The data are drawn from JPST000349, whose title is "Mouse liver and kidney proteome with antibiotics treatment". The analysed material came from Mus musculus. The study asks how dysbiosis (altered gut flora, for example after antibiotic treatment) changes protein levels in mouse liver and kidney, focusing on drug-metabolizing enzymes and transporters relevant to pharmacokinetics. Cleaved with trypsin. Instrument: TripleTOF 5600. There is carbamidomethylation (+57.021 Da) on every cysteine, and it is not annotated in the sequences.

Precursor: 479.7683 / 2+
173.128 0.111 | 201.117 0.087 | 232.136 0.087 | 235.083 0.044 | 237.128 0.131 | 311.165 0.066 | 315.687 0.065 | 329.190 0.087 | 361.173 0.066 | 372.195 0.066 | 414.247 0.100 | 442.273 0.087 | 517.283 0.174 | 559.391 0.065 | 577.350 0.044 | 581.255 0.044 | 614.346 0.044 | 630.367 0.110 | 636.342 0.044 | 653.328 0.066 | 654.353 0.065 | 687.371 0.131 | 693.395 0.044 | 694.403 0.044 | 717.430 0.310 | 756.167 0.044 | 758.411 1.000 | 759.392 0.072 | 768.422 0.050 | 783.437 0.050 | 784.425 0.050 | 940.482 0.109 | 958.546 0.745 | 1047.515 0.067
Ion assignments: 758.411 -> y8 | 958.546 -> prec | 517.283 -> y5 | 687.371 -> y7 | 173.128 -> a2 | 630.367 -> y6 | 232.136 -> y2 | 329.190 -> b4 | 442.273 -> b5 | 311.165 -> b4-H2O | 315.687 -> y6++ | 784.425 -> b9
Best candidate: TVAGIGVEGR
Certainty: 0.99
Theoretical neutral mass: 957.5243 Da
Matched intensity: 62%
Backbone bonds with an ion: 6 of 9
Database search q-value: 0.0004
Protein: Bile salt export pump (Abcb11, Q9QY30)
Taxon: Mus musculus
Order not shown by the fragments: T1-V2, G6-E8